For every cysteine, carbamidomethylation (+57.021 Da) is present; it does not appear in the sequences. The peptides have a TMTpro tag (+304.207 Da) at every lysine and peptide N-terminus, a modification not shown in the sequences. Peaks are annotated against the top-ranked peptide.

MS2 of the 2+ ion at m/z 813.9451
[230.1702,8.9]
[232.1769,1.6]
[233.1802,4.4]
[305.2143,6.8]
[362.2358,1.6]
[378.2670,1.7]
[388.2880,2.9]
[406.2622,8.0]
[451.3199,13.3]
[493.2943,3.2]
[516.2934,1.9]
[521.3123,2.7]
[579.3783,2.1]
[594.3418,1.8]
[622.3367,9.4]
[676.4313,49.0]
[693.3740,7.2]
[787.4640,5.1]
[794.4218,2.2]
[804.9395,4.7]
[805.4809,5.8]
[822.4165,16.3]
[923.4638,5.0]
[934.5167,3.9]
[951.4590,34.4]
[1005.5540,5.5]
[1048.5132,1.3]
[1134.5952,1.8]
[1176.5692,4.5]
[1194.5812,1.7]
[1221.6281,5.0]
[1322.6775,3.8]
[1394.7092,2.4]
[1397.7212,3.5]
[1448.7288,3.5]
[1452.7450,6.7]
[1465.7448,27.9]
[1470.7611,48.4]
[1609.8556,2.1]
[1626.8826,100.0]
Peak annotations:
m/z 451.3199: y1 +K
m/z 579.3783: y2 +Q
m/z 676.4313: y3 +P
m/z 805.4809: y4 +E
m/z 934.5167: y5 +E
m/z 1005.5540: y6 +A
m/z 1134.5952: y7 +E
m/z 1221.6281: y8 +S
m/z 406.2622: b1 +T
m/z 493.2943: b2 +S
m/z 622.3367: b3 +E
m/z 693.3740: b4 +A
m/z 822.4165: b5 +E
m/z 951.4590: b6 +E
m/z 1048.5132: b7 +P
m/z 1176.5692: b8 +Q
m/z 787.4640: y4-H2O
m/z 378.2670: a1
m/z 594.3418: a3
m/z 794.4218: a5
m/z 923.4638: a6
m/z 804.9395: parent-H2O²⁺
m/z 1626.8826: parent
m/z 305.2143: cleaved tag
Likeliest peptide: TSEAEEPQK (almost certain, 99%)
Mods: only the fixed ones; Formula: C57[13C]14H117N13[15N]4O25; Theoretical neutral mass: 1625.8758 Da; Backbone bonds with an ion: 8 of 8; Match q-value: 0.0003; Protein match: BAG family molecular chaperone regulator 3 isoform X1 (BAG3, A0A9F2R0U2); Location: 387-395; Taxon: Python bivittatus; Order not fixed by the main ion series: none

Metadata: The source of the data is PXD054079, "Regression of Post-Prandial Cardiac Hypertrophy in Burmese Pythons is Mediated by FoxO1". Sample from Python bivittatus. Sample details: material: heart ventricle tissue; mixed: pooled feeding timepoints (TMT multiplex). Protease: trypsin. The mass spectrometer was Q Exactive HF-X. Peaks come from MaxQuant's processed lists, in which most multiply charged fragments are given as 1+.